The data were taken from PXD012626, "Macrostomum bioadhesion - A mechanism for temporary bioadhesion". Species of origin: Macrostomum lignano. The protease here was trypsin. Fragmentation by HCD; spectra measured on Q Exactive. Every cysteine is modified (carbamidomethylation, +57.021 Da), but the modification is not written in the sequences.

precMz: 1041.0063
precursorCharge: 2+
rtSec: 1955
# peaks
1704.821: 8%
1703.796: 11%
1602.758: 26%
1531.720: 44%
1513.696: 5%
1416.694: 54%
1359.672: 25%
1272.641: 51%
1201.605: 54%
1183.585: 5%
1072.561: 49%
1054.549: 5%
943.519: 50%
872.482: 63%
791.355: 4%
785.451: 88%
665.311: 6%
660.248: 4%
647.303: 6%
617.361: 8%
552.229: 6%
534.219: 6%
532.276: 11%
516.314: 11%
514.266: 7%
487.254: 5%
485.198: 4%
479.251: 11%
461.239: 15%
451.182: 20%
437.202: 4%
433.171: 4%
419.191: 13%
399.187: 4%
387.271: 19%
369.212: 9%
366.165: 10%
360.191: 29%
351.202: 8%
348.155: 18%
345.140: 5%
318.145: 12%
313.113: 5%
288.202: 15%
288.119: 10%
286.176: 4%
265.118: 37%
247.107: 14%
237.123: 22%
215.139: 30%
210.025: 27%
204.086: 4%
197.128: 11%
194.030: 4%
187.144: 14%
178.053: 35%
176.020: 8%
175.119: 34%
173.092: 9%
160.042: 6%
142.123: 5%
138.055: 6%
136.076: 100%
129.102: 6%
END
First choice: LTYTADGSAEEASPATEVIR
Match probability: 0.99
Alternative assignments: -
Modifications: none
Formula: C88H141N23O35
Theoretical neutral mass: 2079.9960 Da
Bonds covered: 17 of 19
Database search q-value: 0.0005
Observed mass: 2079.998 Da
Marked peaks: {"136.076": "imm. Y", "785.451": "y7", "872.482": "y8", "1201.605": "y11", "1416.694": "y14", "1272.641": "y12", "943.519": "y9", "1072.561": "y10", "1531.720": "y15", "265.118": "int(TY)", "175.119": "y1", "215.139": "b2", "360.191": "b3-H2O", "1602.758": "y16", "1359.672": "y13", "237.123": "int(TY-CO)", "451.182": "int(YTAD)", "387.271": "y3", "348.155": "int(TYT-H2O)", "288.202": "y2", "461.239": "b4-H2O", "187.144": "a2", "247.107": "int(TY-H2O)", "532.276": "b5-H2O", "1703.796": "y17", "479.251": "b4", "197.128": "b2-H2O", "516.314": "y4", "288.119": "int(TAD)", "366.165": "int(TYT)", "173.092": "int(TA)", "617.361": "y5", "647.303": "b6-H2O", "665.311": "b6", "1054.549": "y10-H2O", "1183.585": "y11-H2O", "345.140": "int(TADG)", "437.202": "int(TYTA)", "791.355": "b8-H2O", "399.187": "int(PATE)"}